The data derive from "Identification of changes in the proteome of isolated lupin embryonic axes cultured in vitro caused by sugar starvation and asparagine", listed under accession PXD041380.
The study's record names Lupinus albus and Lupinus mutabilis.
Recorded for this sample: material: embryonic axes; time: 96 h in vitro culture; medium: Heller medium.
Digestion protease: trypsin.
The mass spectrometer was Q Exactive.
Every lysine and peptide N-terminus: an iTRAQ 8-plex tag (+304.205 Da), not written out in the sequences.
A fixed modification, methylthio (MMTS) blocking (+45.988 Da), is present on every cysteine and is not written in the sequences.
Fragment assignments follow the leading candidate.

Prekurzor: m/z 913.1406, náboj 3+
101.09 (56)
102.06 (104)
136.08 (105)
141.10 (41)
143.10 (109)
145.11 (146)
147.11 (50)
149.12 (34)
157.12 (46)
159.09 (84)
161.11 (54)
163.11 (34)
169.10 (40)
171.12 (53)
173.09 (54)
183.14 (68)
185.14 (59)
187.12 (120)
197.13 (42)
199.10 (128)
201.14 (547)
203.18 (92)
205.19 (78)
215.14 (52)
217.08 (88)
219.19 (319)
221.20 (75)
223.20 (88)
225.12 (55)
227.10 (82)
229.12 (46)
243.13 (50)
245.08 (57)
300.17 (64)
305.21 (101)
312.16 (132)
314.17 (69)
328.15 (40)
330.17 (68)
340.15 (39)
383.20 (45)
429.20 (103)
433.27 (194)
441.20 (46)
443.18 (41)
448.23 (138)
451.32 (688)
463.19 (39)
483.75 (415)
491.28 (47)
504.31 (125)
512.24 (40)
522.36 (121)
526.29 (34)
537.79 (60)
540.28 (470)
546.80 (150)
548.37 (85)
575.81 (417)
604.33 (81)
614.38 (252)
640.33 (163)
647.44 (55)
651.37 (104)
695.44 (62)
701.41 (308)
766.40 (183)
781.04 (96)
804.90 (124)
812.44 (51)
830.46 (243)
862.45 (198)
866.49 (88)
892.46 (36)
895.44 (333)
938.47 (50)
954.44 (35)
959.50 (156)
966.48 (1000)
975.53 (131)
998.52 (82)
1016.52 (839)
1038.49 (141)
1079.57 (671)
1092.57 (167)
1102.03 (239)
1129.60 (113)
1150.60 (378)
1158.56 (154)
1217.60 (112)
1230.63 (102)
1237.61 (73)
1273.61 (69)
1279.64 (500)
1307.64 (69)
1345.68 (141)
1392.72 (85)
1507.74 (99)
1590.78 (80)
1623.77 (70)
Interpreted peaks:
| m/z | ion |
|---|---|
| 451.32 | y1 +K |
| 614.38 | y2 +Y |
| 701.41 | y3 +S |
| 830.46 | y4 +E |
| 959.50 | y5 +E |
| 1016.52 | y6 +G |
| 1129.60 | y7 +L |
| 1345.68 | y9 +DT |
| 433.27 | b1 +Q |
| 504.31 | b2 +A |
| 651.37 | b3 +F |
| 766.40 | b4 +D |
| 895.44 | b5 +E |
| 966.48 | b6 +A |
| 1079.57 | b7 +I |
| 1150.60 | b8 +A |
| 1279.64 | b9 +E |
| 1392.72 | b10 +L |
| 1507.74 | b11 +D |
| 812.44 | y4-H2O |
| 998.52 | y6-H2O |
| 1590.78 | b12-H2O |
| 215.14 | internal TL |
| 225.12 | internal EL-H2O |
| 243.13 | internal EL |
| 245.08 | internal DE |
| 314.17 | internal EAI |
| 330.17 | internal LDT |
| 429.20 | internal DEAI |
| 136.08 | Y immonium |
| 305.21 | whole tag |
Best hit: QAFDEAIAELDTLGEESYK - secure, 99%
Mods: only the fixed ones
Elemental formula: C107[13C]14H189N27[15N]2O42
Calculated monoisotopic mass: 2736.3955 Da
Mass error: +1.6 ppm
Bond coverage: 18 of 18
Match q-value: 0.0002
Precursor neutral mass: 2736.400 Da
Order taken from the database: none